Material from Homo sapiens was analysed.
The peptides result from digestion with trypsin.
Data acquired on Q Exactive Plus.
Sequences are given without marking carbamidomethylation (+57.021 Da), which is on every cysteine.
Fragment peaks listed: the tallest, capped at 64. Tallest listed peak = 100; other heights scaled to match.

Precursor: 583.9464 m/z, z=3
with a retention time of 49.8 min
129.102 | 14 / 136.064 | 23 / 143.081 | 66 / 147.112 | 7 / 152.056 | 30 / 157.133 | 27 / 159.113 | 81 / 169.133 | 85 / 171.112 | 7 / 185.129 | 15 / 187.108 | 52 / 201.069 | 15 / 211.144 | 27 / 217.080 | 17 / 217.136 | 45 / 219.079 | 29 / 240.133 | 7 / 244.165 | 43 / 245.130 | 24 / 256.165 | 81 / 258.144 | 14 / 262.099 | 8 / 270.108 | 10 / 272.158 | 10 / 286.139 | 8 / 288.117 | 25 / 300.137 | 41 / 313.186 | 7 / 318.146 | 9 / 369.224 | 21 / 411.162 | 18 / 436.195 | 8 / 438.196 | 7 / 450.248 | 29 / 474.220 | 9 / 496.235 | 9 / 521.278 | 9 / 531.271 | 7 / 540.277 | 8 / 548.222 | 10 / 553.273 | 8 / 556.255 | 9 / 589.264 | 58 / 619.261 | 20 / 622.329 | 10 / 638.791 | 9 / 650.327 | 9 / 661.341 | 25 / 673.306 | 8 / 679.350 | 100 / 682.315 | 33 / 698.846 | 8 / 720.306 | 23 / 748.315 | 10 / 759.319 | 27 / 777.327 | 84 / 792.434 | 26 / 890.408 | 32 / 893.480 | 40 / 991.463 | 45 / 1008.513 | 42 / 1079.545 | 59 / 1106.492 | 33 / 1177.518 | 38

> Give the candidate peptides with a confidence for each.
AALMSVADTLGTAHS(ph)PK
Chance of being right: 99%

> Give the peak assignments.
129.102 y1-H2O | 143.081 b2 | 147.112 y1 | 157.133 internal AL-CO | 159.113 internal SV-CO | 171.112 internal VA | 185.129 internal AL | 187.108 internal SV | 201.069 internal MS-H2O | 217.080 internal DT | 217.136 internal LM-CO | 219.079 internal MS | 240.133 internal SVA-H2O | 244.165 y2 | 245.130 internal LM | 256.165 b3 | 258.144 internal SVA | 270.108 internal ADT-H2O | 272.158 internal TLG | 286.139 internal VAD | 288.117 internal ADT | 300.137 internal MSV-H2O | 313.186 y3-H3PO4 | 318.146 internal MSV | 411.162 y3 | 450.248 y4-H3PO4 | 496.235 y9^2 | 521.278 y5-H3PO4 | 540.277 y11-H3PO4^2 | 548.222 y4 | 589.264 y11^2 | 619.261 y5 | 622.329 y6-H3PO4 | 673.306 y13-H2O^2 | 679.350 y7-H3PO4 | 682.315 y13^2 | 698.846 y14-H3PO4^2 | 720.306 y6 | 759.319 y7-H2O | 777.327 y7 | 792.434 y8-H3PO4 | 890.408 y8 | 893.480 y9-H3PO4 | 991.463 y9 | 1008.513 y10-H3PO4 | 1079.545 y11-H3PO4 | 1106.492 y10 | 1177.518 y11